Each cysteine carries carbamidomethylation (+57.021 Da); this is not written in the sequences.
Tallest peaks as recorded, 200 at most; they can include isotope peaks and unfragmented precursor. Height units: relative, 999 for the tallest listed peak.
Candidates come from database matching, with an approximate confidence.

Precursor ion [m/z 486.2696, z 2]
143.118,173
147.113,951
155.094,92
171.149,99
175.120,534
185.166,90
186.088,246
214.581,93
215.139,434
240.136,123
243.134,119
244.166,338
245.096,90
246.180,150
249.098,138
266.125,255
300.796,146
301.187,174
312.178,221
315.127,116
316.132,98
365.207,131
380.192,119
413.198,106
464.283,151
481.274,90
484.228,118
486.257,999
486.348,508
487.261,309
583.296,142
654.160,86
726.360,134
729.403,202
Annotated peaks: 147.113 -> y1, 246.180 -> y2, 464.283 -> y4, 729.403 -> y6, 365.207 -> y6^2, 243.134 -> b2, 380.192 -> b3, 726.360 -> b6, 215.139 -> a2, 266.125 -> HQ internal, 484.228 -> HQFA internal
Candidate peptides:
1. LEHQFAVK (0.99)
PTMs: none | Chemical formula: C45H70N12O12 | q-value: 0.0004 | Taxon: Rattus norvegicus | Residues the ladder does not order: L1-E2, F5-A6

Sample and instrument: Source species: Rattus norvegicus. Sample details: strain: Sprague-Dawley; material: liver; treatment: none (standard diet alone); dose: 0 mg/kg body weight; medium: standard diet; time: 12 weeks. Digestion enzyme: trypsin. For these measurements the instrument was Q Exactive and fragmentation was done by HCD.